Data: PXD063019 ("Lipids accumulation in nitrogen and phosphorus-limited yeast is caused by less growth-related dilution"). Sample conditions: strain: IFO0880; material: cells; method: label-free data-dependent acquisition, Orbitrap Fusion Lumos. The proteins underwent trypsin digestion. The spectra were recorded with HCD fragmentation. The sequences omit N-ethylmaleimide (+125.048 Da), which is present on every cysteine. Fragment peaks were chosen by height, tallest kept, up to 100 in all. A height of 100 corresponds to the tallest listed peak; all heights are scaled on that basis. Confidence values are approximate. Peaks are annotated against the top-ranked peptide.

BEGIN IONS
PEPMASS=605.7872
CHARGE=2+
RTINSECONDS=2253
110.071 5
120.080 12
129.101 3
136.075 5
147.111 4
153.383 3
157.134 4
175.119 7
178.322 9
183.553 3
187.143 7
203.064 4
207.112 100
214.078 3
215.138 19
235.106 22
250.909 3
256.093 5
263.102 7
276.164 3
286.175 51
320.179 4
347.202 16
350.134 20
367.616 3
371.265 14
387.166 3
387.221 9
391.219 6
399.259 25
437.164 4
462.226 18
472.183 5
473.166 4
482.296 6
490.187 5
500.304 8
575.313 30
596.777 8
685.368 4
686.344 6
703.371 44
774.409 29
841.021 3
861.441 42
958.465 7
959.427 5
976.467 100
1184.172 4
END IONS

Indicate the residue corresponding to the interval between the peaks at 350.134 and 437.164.
The separation is 87.030, consistent with serine (S) at residue mass 87.032.

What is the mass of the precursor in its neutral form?
A neutral mass of 1209.560 Da follows from (m/z − 1.00728) × 2.

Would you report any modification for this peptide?
No, none.

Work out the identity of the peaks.
175.119 (y(1)); 276.164 (y(2)); 347.202 (y(3)); 462.226 (y(4)); 575.313 (y(5)); 703.371 (y(6)); 774.409 (y(7)); 861.441 (y(8)); 976.467 (y(9)); 235.106 (b(2)); 350.134 (b(3)); 437.164 (b(4)); 685.368 (y(6)-H2O); 686.344 (y(6)-NH3); 958.465 (y(9)-H2O); 490.187 (b(5)-H2O); 207.112 (a(2)); 596.777 (precursor-H2O²⁺); 203.064 (int. DS); 263.102 (int. FD); 120.080 (immonium F)

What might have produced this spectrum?
SFDSAQLDATR
Certainty: almost certain, 99%

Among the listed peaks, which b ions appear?
b2, b3 and b4.

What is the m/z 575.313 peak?
m/z 575.313, ion y(5), the last 5 residues (LDATR), charge 1+.

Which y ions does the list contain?
y1, y2, y3, y4, y5, y6, y7, y8 and y9.

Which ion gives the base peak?
That's y(9) at m/z 976.467, in other words the last 9 residues (DSAQLDATR), charge 1+.